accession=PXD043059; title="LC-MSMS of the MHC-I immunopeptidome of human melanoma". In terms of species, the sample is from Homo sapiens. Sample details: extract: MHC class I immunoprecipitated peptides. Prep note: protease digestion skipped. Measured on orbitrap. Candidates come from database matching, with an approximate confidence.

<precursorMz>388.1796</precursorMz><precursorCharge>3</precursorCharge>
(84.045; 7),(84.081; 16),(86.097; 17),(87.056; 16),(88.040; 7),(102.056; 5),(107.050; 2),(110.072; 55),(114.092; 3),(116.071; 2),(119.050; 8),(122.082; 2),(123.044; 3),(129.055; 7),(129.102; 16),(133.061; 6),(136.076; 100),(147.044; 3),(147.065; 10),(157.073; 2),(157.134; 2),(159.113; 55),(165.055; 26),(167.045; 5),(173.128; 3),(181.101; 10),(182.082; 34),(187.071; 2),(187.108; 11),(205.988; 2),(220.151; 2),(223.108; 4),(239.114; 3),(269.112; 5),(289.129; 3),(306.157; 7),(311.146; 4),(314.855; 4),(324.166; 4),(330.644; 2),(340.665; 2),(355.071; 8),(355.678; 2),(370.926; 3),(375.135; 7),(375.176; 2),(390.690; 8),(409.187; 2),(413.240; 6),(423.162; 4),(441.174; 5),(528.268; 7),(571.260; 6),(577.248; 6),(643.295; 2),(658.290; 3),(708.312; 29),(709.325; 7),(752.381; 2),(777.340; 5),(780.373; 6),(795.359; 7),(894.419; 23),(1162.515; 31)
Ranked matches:
- SVHDRNANSY 99%
Mods: none
Chemical formula: C47H71N17O18
Theoretical neutral mass: 1161.5163 Da
Precursor mass error: +0.6 ppm
Matched intensity: 56%
Backbone bonds with an ion: 6 of 9
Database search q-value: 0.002
Species: Homo sapiens
Measured neutral mass: 1161.517 Da
Order not shown by the fragments: S1-V2, D4-N6
Fragment annotation:
* 136.076 = imm(Y)
* 159.113 = a2
* 110.072 = imm(H)
* 182.082 = y1
* 1162.515 = prec
* 894.419 = b8
* 87.056 = imm(N)
* 187.108 = b2
* 390.690 = b7^2+
* 306.157 = b3-18
* 88.040 = imm(D)
* 709.325 = b6
* 780.373 = b7
* 269.112 = y2
* 324.166 = b3
* 752.381 = a7